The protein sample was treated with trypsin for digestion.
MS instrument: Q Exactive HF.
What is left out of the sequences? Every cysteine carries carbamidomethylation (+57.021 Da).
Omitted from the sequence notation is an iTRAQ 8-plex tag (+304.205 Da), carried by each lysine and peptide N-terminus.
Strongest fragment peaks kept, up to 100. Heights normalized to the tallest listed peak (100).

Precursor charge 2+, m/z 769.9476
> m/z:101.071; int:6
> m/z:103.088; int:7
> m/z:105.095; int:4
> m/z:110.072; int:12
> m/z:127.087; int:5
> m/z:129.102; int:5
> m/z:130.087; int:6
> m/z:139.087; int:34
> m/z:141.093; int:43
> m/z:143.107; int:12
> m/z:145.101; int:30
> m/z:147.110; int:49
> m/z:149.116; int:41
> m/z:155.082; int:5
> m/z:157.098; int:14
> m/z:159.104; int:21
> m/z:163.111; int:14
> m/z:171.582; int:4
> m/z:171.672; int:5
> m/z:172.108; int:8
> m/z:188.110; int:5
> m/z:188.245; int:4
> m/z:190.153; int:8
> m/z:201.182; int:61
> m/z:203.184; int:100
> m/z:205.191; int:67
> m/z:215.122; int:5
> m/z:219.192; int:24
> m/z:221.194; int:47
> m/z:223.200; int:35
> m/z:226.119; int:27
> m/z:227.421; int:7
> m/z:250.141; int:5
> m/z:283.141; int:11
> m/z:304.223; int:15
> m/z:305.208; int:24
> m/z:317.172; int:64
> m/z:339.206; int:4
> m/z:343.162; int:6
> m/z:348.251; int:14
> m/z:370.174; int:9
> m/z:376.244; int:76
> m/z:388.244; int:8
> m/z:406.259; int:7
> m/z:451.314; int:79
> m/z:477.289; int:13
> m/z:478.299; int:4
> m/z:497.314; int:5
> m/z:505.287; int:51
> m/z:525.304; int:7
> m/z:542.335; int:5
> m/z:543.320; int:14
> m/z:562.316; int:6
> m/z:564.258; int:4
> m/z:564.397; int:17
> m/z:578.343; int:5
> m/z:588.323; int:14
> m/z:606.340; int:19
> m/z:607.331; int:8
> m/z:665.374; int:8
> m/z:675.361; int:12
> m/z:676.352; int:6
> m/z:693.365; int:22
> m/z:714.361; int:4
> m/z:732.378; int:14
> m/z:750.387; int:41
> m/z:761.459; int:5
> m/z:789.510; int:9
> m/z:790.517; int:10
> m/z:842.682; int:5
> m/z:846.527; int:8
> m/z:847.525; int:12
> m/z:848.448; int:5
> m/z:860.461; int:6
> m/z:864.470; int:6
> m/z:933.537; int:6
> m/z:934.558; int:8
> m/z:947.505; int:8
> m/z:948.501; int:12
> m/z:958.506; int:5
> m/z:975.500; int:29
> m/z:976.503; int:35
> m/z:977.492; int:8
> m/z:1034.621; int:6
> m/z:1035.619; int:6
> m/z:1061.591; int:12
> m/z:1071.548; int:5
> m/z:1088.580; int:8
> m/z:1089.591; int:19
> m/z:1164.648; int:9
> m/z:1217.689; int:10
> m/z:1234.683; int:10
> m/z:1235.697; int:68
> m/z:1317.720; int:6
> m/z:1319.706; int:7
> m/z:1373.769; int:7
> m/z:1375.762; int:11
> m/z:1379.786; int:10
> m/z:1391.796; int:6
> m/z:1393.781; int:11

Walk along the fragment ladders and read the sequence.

The uncharged mass of the precursor at m/z 769.9476 (2+) is 1537.881 Da.

The y series is read from the C-terminus and starts from water plus a proton (19.018):
y1 451.314: +432.296 = K(+304.21)
y2 564.397: +113.083 = L/I
y4 789.510: +225.113 = a gap (could be P + Q, in either order)
y5 846.527: +57.017 = G
What remains between the final y ion and the whole peptide (MH+)? 692.36 = a gap, not read here

b fragments, read from the N-terminus, starting with one proton (1.007):
b1 376.244: +375.237 = A with the terminal +304.21
b2 505.287: +129.043 = E
b3 606.340: +101.053 = T
b4 693.365: +87.025 = S
b5 750.387: +57.022 = G
b7 975.500: +225.113 = a gap (could be P + Q, in either order)
b8 1088.580: +113.080 = L/I
Gap between the last b ion and the whole peptide (MH+, less water): 432.30 = K(+304.21)

Sequence with mass gaps: AETSG[225.113 Da]LK. L = Leu or Ile.

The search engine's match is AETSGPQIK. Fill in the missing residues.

225.113: PQ, 225.111 by calculation
The whole peptide comes to 1537.893 Da, against 1537.881 measured.

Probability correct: 0.99
Ion assignments:
Imm-Q	101.071
cleaved tag	305.208
a1	348.251
b1	376.244
y1	451.314
a2	477.289
b2	505.287
y2	564.397
a3	578.343
b3-18	588.323
b3	606.340
a4	665.374
b4-18	675.361
b4	693.365
b5-18	732.378
b5	750.387
y4	789.510
y5	846.527
a7	947.505
b7	975.500
b8-17	1071.548
b8	1088.580